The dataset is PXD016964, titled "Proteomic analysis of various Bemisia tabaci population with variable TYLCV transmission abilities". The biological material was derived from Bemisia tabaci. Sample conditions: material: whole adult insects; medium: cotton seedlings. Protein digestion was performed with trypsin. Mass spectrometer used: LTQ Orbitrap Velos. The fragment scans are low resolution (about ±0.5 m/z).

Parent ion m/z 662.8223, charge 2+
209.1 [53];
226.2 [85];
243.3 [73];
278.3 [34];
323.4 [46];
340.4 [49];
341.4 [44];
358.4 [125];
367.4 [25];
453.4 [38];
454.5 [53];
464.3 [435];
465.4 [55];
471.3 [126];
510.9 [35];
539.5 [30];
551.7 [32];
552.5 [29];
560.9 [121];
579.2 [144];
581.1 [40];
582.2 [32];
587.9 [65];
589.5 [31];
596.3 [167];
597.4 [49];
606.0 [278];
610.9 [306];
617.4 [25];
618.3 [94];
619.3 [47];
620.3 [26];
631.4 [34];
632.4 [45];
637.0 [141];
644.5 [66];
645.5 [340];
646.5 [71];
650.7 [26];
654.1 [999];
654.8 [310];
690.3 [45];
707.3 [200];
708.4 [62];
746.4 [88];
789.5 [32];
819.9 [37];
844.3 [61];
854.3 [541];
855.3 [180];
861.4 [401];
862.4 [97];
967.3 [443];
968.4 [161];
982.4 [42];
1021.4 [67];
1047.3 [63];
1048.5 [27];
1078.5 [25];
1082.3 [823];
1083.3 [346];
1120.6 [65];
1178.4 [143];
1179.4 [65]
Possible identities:
* NKDLFQDWMK (99%)
Formula: C60H89N15O17S
Mass error: +1.4 ppm
Bonds covered: 9 of 9
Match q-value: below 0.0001
Taxon: Bemisia tabaci
Measured neutral mass: 1323.630 Da
Order not fixed by the main ion series: none
Matched peaks: b2-NH3+ (226.2); b2+ (243.3); y2+ (278.3); b3+ (358.4); y3+ (464.3); y3+ iso1 (465.4); b4+ (471.3); y4+ (579.2); y9++ (606.0); b5+ (618.3); b5+ iso1 (619.3); parent-H2O++ (654.1); parent-NH3++ (654.8); y5-NH3+ (690.3); y5+ (707.3); y5+ iso1 (708.4); b6+ (746.4); b7-NH3+ (844.3); y6+ (854.3); y6+ iso1 (855.3); b7+ (861.4); b7+ iso1 (862.4); y7+ (967.3); y7+ iso1 (968.4); b8+ (1047.3); b8+ iso1 (1048.5); y8+ (1082.3); y8+ iso1 (1083.3); b9+ (1178.4); b9+ iso1 (1179.4)